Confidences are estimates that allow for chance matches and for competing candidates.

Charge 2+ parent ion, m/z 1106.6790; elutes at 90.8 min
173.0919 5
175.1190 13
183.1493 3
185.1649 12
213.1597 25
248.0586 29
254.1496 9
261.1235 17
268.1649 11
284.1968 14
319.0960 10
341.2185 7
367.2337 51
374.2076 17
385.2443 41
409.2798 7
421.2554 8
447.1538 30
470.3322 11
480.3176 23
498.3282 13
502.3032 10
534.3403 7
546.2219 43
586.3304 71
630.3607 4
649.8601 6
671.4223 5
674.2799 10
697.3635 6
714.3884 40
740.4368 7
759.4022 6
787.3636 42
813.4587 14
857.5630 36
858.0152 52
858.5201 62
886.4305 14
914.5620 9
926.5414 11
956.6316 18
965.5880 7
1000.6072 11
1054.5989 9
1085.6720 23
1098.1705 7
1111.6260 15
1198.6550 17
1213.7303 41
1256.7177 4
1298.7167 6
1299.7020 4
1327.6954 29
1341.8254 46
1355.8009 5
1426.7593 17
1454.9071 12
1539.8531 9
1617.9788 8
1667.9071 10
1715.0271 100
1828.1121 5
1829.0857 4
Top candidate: IVATLPYIKQEVPIIIVFR, probability 0.99
PTMs: none; Formula: C108H178N24O25; Calculated monoisotopic mass: 2211.3395 Da; Intensity explained: 60%; Bond coverage: 14 of 18; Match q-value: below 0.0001; Protein match: DNA-directed RNA polymerase II subunit RPB2 (Polr2b, Q8CFI7); Protein positions: 256-274; Taxon: Mus musculus; Measured neutral mass: 2211.343 Da
Peak annotations: 175.1190 = y1; 421.2554 = y3; 534.3403 = y4; 857.5630 = y7; 956.6316 = y8; 1085.6720 = y9; 1213.7303 = y10; 1341.8254 = y11; 671.4223 = y11++; 1454.9071 = y12; 1617.9788 = y13; 1715.0271 = y14; 858.0152 = y14++; 1828.1121 = y15; 914.5620 = y15++; 1000.6072 = y17++; 213.1597 = b2; 284.1968 = b3; 385.2443 = b4; 498.3282 = b5; 1256.7177 = b11; 1355.8009 = b12; 367.2337 = b4-H2O; 480.3176 = b5-H2O; 740.4368 = b7-H2O; 185.1649 = a2; 470.3322 = a5; 1098.1705 = parent-NH3++; 173.0919 = internal AT; 261.1235 = internal PY; 374.2076 = internal LPY; 502.3032 = internal PYIK; 630.3607 = internal PYIKQ; 759.4022 = internal PYIKQE; 858.5201 = y14++ iso1

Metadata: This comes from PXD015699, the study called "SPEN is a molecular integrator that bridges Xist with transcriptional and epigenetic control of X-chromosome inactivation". Sample from Mus musculus. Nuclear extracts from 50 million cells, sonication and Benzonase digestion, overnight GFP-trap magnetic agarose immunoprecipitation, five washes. Conditions of this sample: material: nuclear extract; extract: GFP-trap immunoprecipitate. For digestion, trypsin was used. The instrument in this experiment was Q Exactive HF-X; ions were fragmented by HCD.